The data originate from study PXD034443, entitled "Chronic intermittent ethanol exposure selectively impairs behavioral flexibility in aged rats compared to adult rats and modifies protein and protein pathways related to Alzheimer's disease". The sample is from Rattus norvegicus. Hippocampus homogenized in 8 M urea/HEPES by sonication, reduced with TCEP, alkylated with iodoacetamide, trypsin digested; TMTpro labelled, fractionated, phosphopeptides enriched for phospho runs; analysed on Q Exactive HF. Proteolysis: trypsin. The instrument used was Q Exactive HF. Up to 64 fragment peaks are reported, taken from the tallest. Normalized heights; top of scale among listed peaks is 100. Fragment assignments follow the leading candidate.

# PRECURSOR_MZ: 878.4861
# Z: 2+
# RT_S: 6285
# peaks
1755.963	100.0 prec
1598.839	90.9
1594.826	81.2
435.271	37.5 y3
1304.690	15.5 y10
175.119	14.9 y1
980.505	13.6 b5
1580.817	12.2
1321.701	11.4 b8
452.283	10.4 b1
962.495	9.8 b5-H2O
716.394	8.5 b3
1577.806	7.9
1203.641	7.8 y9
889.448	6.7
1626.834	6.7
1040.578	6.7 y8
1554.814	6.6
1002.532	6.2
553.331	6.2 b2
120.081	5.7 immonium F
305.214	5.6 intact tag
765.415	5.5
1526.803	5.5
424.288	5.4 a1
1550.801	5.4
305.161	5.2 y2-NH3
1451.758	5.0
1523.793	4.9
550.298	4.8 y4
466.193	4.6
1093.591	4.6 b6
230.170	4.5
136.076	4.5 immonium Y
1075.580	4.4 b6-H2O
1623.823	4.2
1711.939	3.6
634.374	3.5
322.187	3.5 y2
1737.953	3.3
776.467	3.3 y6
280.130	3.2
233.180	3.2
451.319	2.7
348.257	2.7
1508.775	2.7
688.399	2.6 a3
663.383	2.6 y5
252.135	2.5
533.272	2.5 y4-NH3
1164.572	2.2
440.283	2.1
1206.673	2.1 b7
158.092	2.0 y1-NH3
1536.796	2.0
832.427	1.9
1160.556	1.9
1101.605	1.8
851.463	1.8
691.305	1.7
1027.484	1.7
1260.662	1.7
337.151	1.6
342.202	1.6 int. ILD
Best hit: (+304.21)-FTYYTILDIFR - 99%
Molecular formula: C80[13C]7H127N15[15N]2O21
Monoisotopic mass: 1754.9568 Da
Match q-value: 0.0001
Observed mass: 1754.958 Da
Order taken from the database: Y4-T5